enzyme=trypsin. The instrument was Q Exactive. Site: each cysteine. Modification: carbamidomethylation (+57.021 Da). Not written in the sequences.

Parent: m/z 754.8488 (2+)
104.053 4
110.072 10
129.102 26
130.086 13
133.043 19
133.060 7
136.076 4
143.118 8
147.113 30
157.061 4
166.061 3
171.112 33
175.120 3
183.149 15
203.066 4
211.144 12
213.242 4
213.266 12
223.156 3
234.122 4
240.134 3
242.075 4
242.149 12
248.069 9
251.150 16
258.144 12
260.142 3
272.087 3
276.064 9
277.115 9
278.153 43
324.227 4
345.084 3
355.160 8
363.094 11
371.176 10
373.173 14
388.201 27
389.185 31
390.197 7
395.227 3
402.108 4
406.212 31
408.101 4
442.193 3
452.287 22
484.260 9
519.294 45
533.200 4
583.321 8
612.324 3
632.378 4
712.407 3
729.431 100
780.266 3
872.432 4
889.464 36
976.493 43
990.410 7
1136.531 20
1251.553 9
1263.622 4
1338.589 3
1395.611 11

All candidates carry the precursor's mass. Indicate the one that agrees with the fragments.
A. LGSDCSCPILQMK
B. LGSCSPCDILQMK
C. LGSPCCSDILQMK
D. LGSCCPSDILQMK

The answer is A. Matching the b and y ions to the spectrum gives 18 for A, 11 for B, 11 for C and 11 for D.

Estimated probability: 99%
Peaks accounted for:
147.113,y1
278.153,y2
406.212,y3
519.294,y4
632.378,y5
729.431,y6
889.464,y7
976.493,y8
1136.531,y9
1251.553,y10
1338.589,y11
1395.611,y12
171.112,b2
258.144,b3
373.173,b4
533.200,b5
780.266,b7
990.410,b9
129.102,y1-H2O
130.086,y1-NH3
260.142,y2-H2O
388.201,y3-H2O
389.185,y3-NH3
712.407,y6-NH3
872.432,y7-NH3
240.134,b3-H2O
355.160,b4-H2O
143.118,a2
183.149,internal-PI-CO
203.066,internal-SD
211.144,internal-PI
242.149,internal-LQ
248.069,internal-CS
276.064,internal-DC
324.227,internal-PIL
345.084,internal-SDC-H2O
363.094,internal-SDC
371.176,internal-CPI
408.101,internal-CSC
452.287,internal-PILQ
484.260,internal-CPIL
104.053,imm M
133.043,imm C(cam)